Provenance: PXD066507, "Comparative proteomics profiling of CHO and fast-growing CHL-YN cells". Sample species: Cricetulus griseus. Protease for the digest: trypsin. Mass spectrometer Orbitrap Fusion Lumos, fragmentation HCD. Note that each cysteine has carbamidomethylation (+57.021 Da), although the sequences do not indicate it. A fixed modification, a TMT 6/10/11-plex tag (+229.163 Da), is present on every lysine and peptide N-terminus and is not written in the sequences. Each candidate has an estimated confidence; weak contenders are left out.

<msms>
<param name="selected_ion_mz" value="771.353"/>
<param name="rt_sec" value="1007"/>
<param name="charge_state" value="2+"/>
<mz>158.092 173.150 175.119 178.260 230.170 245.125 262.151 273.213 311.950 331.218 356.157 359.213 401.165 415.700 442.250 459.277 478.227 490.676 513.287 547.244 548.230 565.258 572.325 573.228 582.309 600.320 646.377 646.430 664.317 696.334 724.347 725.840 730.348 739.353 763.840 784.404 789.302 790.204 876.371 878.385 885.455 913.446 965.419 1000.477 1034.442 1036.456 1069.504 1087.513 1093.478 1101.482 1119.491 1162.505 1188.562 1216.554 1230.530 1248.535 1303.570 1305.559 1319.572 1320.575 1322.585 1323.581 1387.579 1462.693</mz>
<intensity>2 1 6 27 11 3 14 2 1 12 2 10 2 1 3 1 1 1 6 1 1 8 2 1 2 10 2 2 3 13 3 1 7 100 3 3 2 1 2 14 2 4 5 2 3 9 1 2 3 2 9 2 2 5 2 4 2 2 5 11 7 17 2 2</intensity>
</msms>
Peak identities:
- 158.09: y1-NH3
- 175.12: y1
- 230.17: tag ion
- 245.13: y2-NH3
- 262.15: y2
- 331.22: a1
- 359.21: b1
- 401.17: SPSE internal
- 442.25: b2-CH4SO
- 478.23: y4
- 513.29: b3-CH4SO
- 547.24: y5-H2O
- 548.23: y5-NH3
- 565.26: y5
- 600.32: b4-CH4SO
- 664.32: b4
- 739.35: prec-CH4SO++
- 784.40: b6-CH4SO
- 878.39: y8
- 913.45: b7-CH4SO
- 965.42: y9
- 1000.48: b8-CH4SO
- 1036.46: y10
- 1087.51: b9-CH4SO
- 1119.49: y11-CH4SO
- 1216.55: b10-CH4SO
Assignment: EM(ox)ASPSESSESR
Confidence: 99%
Other contenders: nothing close
Share of listed intensity explained: 63%
Bonds covered: 8 of 11
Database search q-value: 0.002
Residues whose order the peaks leave open: P5-E7, S9-E10